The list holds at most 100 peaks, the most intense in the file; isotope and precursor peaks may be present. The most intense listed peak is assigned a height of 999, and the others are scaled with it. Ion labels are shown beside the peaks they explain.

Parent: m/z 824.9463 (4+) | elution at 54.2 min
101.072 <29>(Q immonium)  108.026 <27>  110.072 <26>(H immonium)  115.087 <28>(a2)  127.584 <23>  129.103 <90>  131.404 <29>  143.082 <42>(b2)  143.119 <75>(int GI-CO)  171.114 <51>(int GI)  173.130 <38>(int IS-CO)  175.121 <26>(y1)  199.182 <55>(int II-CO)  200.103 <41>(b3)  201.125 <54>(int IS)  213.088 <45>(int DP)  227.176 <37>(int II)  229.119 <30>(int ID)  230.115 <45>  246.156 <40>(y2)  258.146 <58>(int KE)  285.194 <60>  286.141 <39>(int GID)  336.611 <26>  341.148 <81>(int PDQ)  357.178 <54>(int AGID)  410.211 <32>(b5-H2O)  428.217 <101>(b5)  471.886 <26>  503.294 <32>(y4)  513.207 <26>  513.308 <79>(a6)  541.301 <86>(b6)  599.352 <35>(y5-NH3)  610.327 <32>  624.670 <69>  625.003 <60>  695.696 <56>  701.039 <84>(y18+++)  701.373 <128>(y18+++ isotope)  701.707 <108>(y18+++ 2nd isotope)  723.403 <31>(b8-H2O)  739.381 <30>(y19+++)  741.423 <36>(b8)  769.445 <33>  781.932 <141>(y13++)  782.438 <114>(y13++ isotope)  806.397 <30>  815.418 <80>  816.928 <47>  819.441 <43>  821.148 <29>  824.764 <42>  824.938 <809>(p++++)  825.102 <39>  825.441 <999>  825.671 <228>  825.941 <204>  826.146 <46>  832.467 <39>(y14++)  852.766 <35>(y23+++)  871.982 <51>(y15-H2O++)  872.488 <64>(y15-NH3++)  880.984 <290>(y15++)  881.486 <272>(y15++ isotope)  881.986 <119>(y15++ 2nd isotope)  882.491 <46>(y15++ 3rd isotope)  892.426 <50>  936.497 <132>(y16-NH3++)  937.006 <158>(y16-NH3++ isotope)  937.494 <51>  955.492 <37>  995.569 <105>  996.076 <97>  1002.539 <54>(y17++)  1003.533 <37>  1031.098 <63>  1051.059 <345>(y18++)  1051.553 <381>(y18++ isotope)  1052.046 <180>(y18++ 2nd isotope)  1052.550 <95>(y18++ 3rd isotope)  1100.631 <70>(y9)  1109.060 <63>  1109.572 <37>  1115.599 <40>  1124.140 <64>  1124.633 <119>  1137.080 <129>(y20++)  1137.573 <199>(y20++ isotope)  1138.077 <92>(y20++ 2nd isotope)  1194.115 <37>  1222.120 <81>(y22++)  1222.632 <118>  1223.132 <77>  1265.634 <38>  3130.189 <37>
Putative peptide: AAGIDIISLGIGDPDQPTPDHIIEELIKEAR (confident)
Bonds covered: 17 of 30
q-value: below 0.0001
Protein match: LL-diaminopimelate aminotransferase (dapL, A0A1M6BR64)
Protein positions: 29-59
Observed mass: 3295.756 Da
Stretches of unproven order: I4-D5, I7-S8, G10-I11, D15-Q16, P19-I22, I23-I27, K28-E29

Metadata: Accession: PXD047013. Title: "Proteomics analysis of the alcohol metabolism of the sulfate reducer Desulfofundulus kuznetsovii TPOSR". The origin of the sample is Desulfofundulus sp. TPOSR. The sample: strain: TPOSR (DSM 110707); genome: GCF_011393055.1; material: cells; treatment: lactate (20 mM) as electron donor; time: mid-exponential phase. Protease used: trypsin. Peptides were fragmented with HCD and the spectra were recorded on Orbitrap Exploris 480.